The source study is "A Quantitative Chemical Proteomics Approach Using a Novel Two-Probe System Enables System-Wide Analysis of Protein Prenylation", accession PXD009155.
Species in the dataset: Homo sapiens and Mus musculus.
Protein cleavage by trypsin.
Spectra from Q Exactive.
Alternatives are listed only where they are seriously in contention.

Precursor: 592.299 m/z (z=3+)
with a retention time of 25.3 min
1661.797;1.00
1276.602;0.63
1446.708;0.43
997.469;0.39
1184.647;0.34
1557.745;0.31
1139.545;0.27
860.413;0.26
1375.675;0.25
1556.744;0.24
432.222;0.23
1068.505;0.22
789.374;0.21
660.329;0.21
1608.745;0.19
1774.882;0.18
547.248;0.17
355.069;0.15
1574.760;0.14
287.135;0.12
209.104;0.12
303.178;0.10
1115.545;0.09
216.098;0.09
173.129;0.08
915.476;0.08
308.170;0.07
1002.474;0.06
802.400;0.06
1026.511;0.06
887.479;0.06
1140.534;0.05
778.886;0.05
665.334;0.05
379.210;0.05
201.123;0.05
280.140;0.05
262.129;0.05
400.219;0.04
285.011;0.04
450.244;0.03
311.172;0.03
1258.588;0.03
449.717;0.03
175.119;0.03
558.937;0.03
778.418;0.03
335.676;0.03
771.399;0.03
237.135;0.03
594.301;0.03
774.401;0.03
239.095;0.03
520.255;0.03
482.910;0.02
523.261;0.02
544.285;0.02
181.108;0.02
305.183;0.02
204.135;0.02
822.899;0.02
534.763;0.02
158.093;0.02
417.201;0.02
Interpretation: ISQAVHAAHAEIN[Deamidated]EAGR, confident, 99%
Modified residues: deamidation on N13; Formula: C74H119N25O26; Calculated monoisotopic mass: 1773.8758 Da; Explained intensity: 81%; Backbone bonds with an ion: 15 of 16; Protein match: Ovalbumin (SERPINB14, P01012); Location: 324-340; Taxon: Gallus gallus; Measured neutral mass: 1773.875 Da
Peak assignments: 158.093 [y1-NH3]; 173.129 [a2]; 175.119 [y1]; 181.108 [int HA-CO]; 201.123 [b2]; 209.104 [int HA]; 216.098 [int SQ]; 237.135 [int VH]; 280.140 [int HAA]; 287.135 [int SQA]; 303.178 [y3]; 308.170 [int AVH]; 311.172 [b3-H2O]; 379.210 [int AVHA]; 400.219 [b4]; 417.201 [int HAAH]; 432.222 [y4]; 482.910 [y14+++]; 534.763 [y10++]; 547.248 [y5]; 660.329 [y6]; 778.418 [b8]; 778.886 [y15-H2O++]; 789.374 [y7]; 822.899 [y16-NH3++]; 860.413 [y8]; 887.479 [a9]; 915.476 [b9]; 997.469 [y9]; 1068.505 [y10]; 1139.545 [y11]; 1258.588 [y12-H2O]; 1276.602 [y12]; 1375.675 [y13]; 1446.708 [y14]; 1556.744 [y15-H2O]; 1557.745 [y15-NH3]; 1574.760 [y15]; 1661.797 [y16]; 1774.882 [precursor]